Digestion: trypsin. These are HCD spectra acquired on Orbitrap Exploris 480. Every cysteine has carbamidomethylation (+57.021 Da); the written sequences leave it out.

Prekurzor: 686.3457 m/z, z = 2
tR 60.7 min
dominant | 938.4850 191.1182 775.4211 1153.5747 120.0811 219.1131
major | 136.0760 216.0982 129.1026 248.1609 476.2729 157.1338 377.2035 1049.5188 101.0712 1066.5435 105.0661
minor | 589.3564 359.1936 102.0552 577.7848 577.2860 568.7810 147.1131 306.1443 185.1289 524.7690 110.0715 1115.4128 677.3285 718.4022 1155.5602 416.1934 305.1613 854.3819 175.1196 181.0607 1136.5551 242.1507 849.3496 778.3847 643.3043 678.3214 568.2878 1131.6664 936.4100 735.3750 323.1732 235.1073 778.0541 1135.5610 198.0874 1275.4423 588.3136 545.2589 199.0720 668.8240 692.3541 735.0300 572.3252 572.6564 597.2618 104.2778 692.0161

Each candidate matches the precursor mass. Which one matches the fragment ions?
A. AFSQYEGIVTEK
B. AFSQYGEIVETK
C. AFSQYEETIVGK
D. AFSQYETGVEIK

The answer is B.

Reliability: very high
Fragment ions: 101.0712 (imm. Q) | 102.0552 (imm. E) | 120.0811 (imm. F) | 129.1026 (y1-H2O) | 136.0760 (imm. Y) | 147.1131 (y1) | 191.1182 (a2) | 198.0874 (int SQ-H2O) | 216.0982 (int SQ) | 219.1131 (b2) | 235.1073 (int FS) | 248.1609 (y2) | 306.1443 (b3) | 359.1936 (y3-H2O) | 377.2035 (y3) | 416.1934 (b4-H2O) | 476.2729 (y4) | 524.7690 (y9-H2O(2+)) | 568.2878 (y10-H2O(2+)) | 568.7810 (y10-NH3(2+)) | 572.3252 (y5-NH3) | 577.2860 (y10(2+)) | 577.7848 (y10(2+) 13C) | 589.3564 (y5) | 597.2618 (b5) | 718.4022 (y6) | 775.4211 (y7) | 938.4850 (y8) | 1049.5188 (y9-NH3) | 1066.5435 (y9) | 1135.5610 (y10-H2O) | 1136.5551 (y10-NH3) | 1153.5747 (y10)